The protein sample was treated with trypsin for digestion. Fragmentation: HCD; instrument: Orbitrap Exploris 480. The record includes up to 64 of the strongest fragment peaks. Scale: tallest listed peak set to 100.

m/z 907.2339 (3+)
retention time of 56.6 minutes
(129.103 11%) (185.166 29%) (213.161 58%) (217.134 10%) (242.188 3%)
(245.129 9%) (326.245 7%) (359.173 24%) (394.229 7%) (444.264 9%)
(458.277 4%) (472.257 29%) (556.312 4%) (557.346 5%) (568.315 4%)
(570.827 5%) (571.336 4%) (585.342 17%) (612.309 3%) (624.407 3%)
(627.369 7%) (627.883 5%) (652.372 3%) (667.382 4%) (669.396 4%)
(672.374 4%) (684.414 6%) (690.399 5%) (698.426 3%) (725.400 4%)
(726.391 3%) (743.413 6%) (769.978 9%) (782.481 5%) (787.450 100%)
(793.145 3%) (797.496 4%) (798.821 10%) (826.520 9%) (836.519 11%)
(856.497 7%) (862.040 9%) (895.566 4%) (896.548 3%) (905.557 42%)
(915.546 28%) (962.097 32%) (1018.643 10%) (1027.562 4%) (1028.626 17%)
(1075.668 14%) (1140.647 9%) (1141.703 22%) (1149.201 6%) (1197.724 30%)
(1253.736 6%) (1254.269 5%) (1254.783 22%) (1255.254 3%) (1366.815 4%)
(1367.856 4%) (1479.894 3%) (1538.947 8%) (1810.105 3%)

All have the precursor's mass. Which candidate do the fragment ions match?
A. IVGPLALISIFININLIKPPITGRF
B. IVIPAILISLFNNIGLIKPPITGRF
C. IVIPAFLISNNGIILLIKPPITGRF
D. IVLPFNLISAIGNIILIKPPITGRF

Option D. b and y ions that find a matching peak: 9 for A, 12 for B, 15 for C and 22 for D.

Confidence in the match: 99%
Assignments:
185.17 → a2
213.16 → b2
217.13 → int. PF-28
242.19 → int. IK
245.13 → int. PF
326.25 → b3
359.17 → int. PFN
394.23 → y7^2
458.28 → y8^2
472.26 → int. LPFN
585.34 → int. PFNLI
667.38 → b6-17
672.37 → int. PFNLIS
684.41 → b6
690.40 → y6
769.98 → y14^2
787.45 → y7
797.50 → b7
798.82 → y22^3
826.52 → y15^2
836.52 → y23^3
862.04 → y16^2
896.55 → y17-18^2
905.56 → y17^2
915.55 → y8
962.10 → y18^2
1018.64 → y19^2
1028.63 → y9
1075.67 → y20^2
1149.20 → y21^2
1197.72 → y22^2
1254.27 → y23^2
1538.95 → y14
1810.11 → y17